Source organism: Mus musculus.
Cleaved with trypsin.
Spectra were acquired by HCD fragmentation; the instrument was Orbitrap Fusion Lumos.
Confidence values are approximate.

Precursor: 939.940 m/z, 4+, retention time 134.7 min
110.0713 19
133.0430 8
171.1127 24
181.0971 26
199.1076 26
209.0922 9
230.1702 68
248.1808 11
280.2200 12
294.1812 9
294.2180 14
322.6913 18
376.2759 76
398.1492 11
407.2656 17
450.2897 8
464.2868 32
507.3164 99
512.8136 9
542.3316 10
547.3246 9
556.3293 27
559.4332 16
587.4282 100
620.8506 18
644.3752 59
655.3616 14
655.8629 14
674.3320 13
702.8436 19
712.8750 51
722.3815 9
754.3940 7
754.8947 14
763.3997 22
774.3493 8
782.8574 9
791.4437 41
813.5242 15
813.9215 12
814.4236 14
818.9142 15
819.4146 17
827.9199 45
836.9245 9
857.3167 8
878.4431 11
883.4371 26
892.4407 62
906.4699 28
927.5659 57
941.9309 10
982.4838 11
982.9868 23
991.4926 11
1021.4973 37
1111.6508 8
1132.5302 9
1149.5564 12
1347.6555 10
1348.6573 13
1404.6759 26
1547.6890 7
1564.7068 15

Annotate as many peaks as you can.
376.28 (y1) | 507.32 (y2) | 644.38 (y3) | 322.69 (y3^2) | 791.44 (y4) | 906.47 (y5) | 1021.50 (y6) | 1149.56 (y7) | 1347.66 (y9) | 674.33 (y9^2) | 1404.68 (y10) | 702.84 (y10^2) | 1564.71 (y11) | 782.86 (y11^2) | 587.43 (b1) | 294.22 (b1^2) | 813.52 (b3) | 407.27 (b3^2) | 927.57 (b4) | 464.29 (b4^2) | 512.81 (b5^2) | 1111.65 (b6) | 556.33 (b6^2) | 620.85 (b7^2) | 1132.53 (y7-17) | 1547.69 (y11-17) | 774.35 (y11-17^2) | 547.32 (b6-18^2) | 655.36 (b8-98^2) | 712.88 (b9-98^2) | 763.40 (b10-98^2) | 827.92 (b11-98^2) | 892.44 (b12-98^2) | 991.49 (b14-98^2) | 559.43 (a1) | 171.11 (int(PT-28)) | 181.10 (int(PT-18)) | 199.11 (int(PT)) | 110.07 (Imm-H) | 133.04 (Imm-C(cam)) | 230.17 (whole tag) | 655.86 (b8-98^2 isotope) | 1348.66 (y9 isotope)

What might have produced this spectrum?
[TMT6plex]-K[TMT6plex]PENPSES[Phospho]DTEEPTIC[Carbamidomethyl]GPTQDDFHMK[TMT6plex] [confident, 98%]

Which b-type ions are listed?
b1, b3, b4, b5, b6 and b7.